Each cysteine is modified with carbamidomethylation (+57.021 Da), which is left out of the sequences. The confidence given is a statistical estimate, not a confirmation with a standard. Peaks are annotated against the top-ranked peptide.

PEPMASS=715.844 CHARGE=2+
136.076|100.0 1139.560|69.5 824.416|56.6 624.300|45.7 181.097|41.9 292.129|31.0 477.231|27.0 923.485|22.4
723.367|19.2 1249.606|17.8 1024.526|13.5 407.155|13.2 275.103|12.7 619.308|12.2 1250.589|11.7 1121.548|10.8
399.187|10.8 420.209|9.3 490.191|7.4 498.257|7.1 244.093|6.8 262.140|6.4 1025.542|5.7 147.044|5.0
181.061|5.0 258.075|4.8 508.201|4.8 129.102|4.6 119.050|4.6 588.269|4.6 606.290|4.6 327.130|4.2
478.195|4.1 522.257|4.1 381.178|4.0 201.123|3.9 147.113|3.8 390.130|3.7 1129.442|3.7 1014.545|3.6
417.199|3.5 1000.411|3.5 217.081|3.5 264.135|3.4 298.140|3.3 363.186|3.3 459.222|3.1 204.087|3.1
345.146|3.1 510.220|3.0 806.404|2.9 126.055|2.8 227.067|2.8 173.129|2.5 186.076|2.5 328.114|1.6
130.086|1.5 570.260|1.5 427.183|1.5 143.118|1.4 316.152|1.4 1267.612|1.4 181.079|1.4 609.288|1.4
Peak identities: 136.076 imm. Y, 1139.560 y11, 824.416 y8, 624.300 y6, 292.129 b2, 477.231 y5, 923.485 y9, 723.367 y7, 1249.606 y12-18, 1024.526 y10, 407.155 b3, 275.103 b2-17, 1250.589 y12-17, 1121.548 y11-18, 420.209 y4, 490.191 b4-18, 244.093 internal QD, 262.140 y2, 508.201 b4, 129.102 y1-18, 606.290 y6-18, 201.123 internal TV, 147.113 y1, 390.130 b3-17, 417.199 internal DTVT, 217.081 internal DT, 264.135 a2, 298.140 internal DTV-18, 363.186 y3, 459.222 y5-18, 806.404 y8-18, 173.129 internal TV-28, 130.086 y1-17, 316.152 internal DTV, 1267.612 y12
Call: YQDTVTVFGGTDK
How sure: almost certain, 99%
Lower-ranked matches: none found
Molecular formula: C63H95N15O23
Monoisotopic mass: 1429.6725 Da
Intensity explained: 78%
Cleavages seen: 12 of 12
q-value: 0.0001
Protein match: Pyruvate decarboxylase (BJF96_g10023, A0A2J8D0J1)
Position in protein: 503-515
Species: Verticillium dahliae

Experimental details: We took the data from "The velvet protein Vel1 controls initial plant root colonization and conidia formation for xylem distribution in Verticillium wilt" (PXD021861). The sample analysed here came from Verticillium dahliae JR2. Recorded for this sample: strain: JR2; material: mycelium; medium: potato dextrose medium; time: 72 h growth; extract: GFP-Trap affinity pull-down. Peptides were generated by digestion with trypsin. These spectra were measured on Q Exactive HF. Fragment m/z values are singly charged equivalents where a charge could be assigned, and as recorded otherwise.